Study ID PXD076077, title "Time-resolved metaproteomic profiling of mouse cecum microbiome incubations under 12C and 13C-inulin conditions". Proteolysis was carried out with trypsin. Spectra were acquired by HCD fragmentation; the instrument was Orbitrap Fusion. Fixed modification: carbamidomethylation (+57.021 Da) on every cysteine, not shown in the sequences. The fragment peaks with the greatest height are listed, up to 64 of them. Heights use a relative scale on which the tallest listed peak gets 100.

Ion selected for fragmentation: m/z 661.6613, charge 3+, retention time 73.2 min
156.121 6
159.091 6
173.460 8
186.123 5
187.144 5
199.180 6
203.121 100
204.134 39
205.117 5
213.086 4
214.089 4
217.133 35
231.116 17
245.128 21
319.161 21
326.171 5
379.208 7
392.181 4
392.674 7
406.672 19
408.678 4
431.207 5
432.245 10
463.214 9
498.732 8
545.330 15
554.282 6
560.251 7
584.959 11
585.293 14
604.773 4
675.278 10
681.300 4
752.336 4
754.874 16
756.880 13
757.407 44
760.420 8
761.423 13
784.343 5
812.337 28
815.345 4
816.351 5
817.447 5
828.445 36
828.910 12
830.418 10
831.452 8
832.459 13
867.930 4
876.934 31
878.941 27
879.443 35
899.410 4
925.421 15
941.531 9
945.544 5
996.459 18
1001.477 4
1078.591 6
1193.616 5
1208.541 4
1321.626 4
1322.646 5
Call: VMPFWEDHIAPDLLDGK
Match confidence: very strong
Runners-up: none
Chemical formula: C92H135N21O26S | Explained intensity: 62%
Peak annotations:
159.091	Imm-W
186.123	y2-18
203.121	a2
204.134	y2
213.086	internal PD
217.133	internal PF-28
231.116	b2
245.128	internal PF
319.161	y3
326.171	internal PDL
379.208	y7^2
431.207	internal PFW
432.245	y4
545.330	y5
554.282	internal PDLLD
560.251	internal PFWE
584.959	y15^3
585.293	y15^3 iso1
675.278	internal PFWED
754.874	y13^2
757.407	y7
812.337	internal PFWEDH
828.445	y8
867.930	y15-18^2
876.934	y15^2
941.531	y9
1078.591	y10
1193.616	y11